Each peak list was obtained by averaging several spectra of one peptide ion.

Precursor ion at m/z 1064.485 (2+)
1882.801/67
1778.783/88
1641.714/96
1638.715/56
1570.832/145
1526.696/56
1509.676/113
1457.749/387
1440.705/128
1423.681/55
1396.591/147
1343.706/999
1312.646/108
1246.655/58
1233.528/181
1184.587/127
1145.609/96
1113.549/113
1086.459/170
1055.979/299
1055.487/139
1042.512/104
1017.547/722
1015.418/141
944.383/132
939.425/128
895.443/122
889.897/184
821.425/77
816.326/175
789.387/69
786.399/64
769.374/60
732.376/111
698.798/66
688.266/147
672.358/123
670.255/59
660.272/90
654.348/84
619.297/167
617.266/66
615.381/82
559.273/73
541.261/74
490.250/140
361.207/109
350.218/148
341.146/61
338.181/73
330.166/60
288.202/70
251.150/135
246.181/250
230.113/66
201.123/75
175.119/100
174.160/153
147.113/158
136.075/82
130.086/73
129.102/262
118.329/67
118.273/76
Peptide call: YGENSHQQAAFYIEEN[Deamidated]VK
Confidence in the match: secure, 99%
Modified residues: deamidation on N16; Intensity explained: 47%; Taxon: Escherichia coli; Order taken from the database: Y1-S5
Peak annotations: 147.113 y(1), 246.181 y(2), 361.207 y(3), 490.250 y(4), 619.297 y(5), 732.376 y(6), 895.443 y(7), 1042.512 y(8), 1113.549 y(9), 1184.587 y(10), 1312.646 y(11), 1440.705 y(12), 789.387 y(13)++, 688.266 b(6), 816.326 b(7), 944.383 b(8), 1015.418 b(9), 1086.459 b(10), 1233.528 b(11), 617.266 b(11)++, 1396.591 b(12), 698.798 b(12)++, 1509.676 b(13), 1638.715 b(14), 1882.801 b(16), 129.102 y(1)-H2O, 130.086 y(1)-NH3, 1423.681 y(12)-NH3, 670.255 b(6)-H2O, 660.272 a(6), 1055.487 parent-H2O++, 1055.979 parent-NH3++, 136.075 imm Y

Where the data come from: Derived from Escherichia coli. Note that fragmentation was by HCD.